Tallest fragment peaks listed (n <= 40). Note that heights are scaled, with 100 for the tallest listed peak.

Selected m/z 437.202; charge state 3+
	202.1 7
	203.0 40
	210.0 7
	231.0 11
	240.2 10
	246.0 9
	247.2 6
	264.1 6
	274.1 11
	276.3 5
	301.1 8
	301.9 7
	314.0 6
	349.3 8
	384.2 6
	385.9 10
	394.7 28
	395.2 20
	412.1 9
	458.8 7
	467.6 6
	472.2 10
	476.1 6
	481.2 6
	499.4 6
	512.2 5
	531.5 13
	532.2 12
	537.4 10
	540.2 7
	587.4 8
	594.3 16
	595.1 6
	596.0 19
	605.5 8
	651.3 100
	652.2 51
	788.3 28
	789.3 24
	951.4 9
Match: TEQYHGGGSAFR
ID confidence: firm
Other possibilities: none in contention
Mods: none | Calculated mass: 1308.5847 Da | Explained intensity: 55% | Backbone bonds with an ion: 6 of 11 | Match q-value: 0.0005 | Measured neutral mass: 1308.584 Da | Stretches of unproven order: T1-E2, G8-R12
Fragment assignments: {"a2": 203.0, "b2": 231.0, "y8-18^2+": 385.9, "y8^2+": 394.7, "y9^2+": 476.1, "y5": 537.4, "y10^2+": 540.2, "y6": 594.3, "y7": 651.3, "y7 M+1": 652.2, "y8": 788.3, "y9": 951.4}

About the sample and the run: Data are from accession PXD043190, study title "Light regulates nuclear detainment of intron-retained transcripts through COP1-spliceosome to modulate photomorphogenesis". Taxonomy: Arabidopsis thaliana. The sample: genotype: DCS5 overexpression (YFP tag); treatment: immunoprecipitation bait DCS5 (YFP tag). Proteins were digested with trypsin. Data were collected with HCD fragmentation on Orbitrap Fusion. MS2 resolution: low (0.5 m/z tolerance).